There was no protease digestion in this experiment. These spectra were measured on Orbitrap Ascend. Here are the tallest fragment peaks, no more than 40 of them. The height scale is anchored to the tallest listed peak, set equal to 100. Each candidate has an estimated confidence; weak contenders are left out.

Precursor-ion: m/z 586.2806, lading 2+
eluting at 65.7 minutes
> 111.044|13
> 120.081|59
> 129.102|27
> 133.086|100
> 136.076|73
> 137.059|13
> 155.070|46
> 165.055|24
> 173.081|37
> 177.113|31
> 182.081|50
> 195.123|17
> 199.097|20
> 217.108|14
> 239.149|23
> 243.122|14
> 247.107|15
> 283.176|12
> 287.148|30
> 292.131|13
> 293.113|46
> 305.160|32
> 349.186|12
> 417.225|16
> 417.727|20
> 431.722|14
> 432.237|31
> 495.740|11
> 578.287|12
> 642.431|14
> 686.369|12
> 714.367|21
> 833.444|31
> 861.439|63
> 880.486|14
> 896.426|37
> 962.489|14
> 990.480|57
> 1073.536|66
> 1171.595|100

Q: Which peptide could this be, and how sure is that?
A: FQRPQGFEY
Est. probability: 0.99

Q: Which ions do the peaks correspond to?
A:
* 182.081 = y1 +Y
* 896.426 = y7
* 432.237 = b3 +FQR
* 714.367 = b6 +PQG
* 861.439 = b7 +F
* 990.480 = b8 +E
* 495.740 = b8 2+
* 293.113 = y2-H2O
* 686.369 = a6
* 833.444 = a7
* 962.489 = a8
* 120.081 = F immonium
* 136.076 = Y immonium

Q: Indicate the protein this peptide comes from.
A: Dual oxidase 1 (DUOX1, Q9NRD9), residues 1292 to 1300 (not unique: other genes encoding it, 1).

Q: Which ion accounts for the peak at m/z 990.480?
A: Ion b8 is the peak at m/z 990.480: the first 8 residues (FQRPQGFE), charge 1+.